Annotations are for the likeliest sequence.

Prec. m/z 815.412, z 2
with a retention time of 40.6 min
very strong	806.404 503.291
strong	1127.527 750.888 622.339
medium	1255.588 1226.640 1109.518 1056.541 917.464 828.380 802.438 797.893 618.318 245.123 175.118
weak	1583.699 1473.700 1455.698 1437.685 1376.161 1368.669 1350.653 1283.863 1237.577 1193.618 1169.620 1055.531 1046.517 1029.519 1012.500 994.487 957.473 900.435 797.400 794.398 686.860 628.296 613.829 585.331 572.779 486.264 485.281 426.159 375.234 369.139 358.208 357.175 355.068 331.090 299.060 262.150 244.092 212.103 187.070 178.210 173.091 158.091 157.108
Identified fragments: 175.118 y1 +R; 262.150 y2 +S; 375.234 y3 +I; 503.291 y4 +Q; 618.318 y5 +D; 802.438 y7 +AL; 917.464 y8 +D; 622.339 y11 2+ +GLR; 686.860 y12 2+ +E; 750.888 y14 2+ +AG; 828.380 b8; 1012.500 b10 +AL; 1127.527 b11 +D; 1255.588 b12 +Q; 628.296 b12 2+; 1368.669 b13 +I; 1455.698 b14 +S; 157.108 y1-H2O; 158.091 y1-NH3; 245.123 y2-NH3; 358.208 y3-NH3; 485.281 y4-H2O; 486.264 y4-NH3; 900.435 y8-NH3; 1056.541 y9-NH3; 1169.620 y10-NH3; 1226.640 y11-NH3; 613.829 y11-NH3 2+; 369.139 b4-H2O; 426.159 b5-H2O; 994.487 b10-H2O; 1109.518 b11-H2O; 1237.577 b12-H2O; 1350.653 b13-H2O; 1437.685 b14-H2O; 173.091 a2; 806.404 prec-H2O 2+; 187.070 int. GE; 244.092 int. DQ; 357.175 int. LDQ
ID: EAGEGLRDALDQISR
ID confidence: 99%
Modified residues: none
Calculated monoisotopic mass: 1628.8118 Da
Matched intensity: 91%
Backbone bonds with an ion: 10 of 14
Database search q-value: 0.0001
From protein: Transmembrane protein (MSMEI_3598, I7GA82)
Protein positions: 20-34
Taxon: Mycolicibacterium smegmatis
Order not fixed by the main ion series: A2-G3, G5-R7, A9-L10

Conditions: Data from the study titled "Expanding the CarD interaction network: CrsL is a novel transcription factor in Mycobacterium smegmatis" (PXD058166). Organism: Mycolicibacterium smegmatis. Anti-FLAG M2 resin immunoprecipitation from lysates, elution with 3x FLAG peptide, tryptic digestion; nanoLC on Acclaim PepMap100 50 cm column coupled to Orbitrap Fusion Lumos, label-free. Conditions of this sample: material: cells; genotype: ApeB-FLAG; treatment: anhydrotetracycline induction; dose: 10 ng/mL anhydrotetracycline; time: stationary phase (24 h); medium: Middlebrook 7H9 with 0.2% glycerol and 0.05% Tween 80; extract: anti-FLAG immunoprecipitation eluate. Proteins were subjected to digestion with trypsin. Fragmentation: HCD; instrument: Orbitrap Fusion Lumos.